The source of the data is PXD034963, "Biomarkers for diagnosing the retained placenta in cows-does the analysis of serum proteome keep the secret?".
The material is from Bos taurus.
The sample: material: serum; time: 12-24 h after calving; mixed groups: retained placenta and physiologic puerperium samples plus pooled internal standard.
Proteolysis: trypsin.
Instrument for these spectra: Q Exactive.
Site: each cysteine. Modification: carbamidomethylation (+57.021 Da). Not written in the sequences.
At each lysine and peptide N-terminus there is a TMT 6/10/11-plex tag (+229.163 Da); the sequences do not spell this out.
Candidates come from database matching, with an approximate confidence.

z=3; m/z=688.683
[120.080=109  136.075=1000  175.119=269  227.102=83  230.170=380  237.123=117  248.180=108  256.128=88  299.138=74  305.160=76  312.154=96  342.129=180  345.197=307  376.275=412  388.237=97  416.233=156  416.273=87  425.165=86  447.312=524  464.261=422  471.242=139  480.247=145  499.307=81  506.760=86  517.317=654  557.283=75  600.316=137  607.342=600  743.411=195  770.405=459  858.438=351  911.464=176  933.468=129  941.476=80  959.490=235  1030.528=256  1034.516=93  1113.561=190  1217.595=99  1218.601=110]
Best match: SVTPEDTATYYCAK
Assignment confidence: high
PTMs: only the fixed ones | Matched intensity: 67% | Cleavages seen: 11 of 13 | Cleavage: one end was not made by the enzyme | Residues whose order the peaks leave open: S1-V2, P4-E5
Fragment annotation: 136.08 (Imm-Y), 517.32 (b(3)), 607.34 (y(3)), 447.31 (y(2)), 770.41 (y(4)), 376.28 (y(1)), 230.17 (whole tag), 858.44 (b(6)), 1030.53 (b(8)), 959.49 (b(7)), 743.41 (b(5)), 1113.56 (b(9)-H2O), 342.13 (internal PED), 933.47 (y(5)), 1034.52 (y(6)), 416.27 (b(2)), 227.10 (internal PE), 499.31 (b(3)-H2O), 941.48 (b(7)-H2O)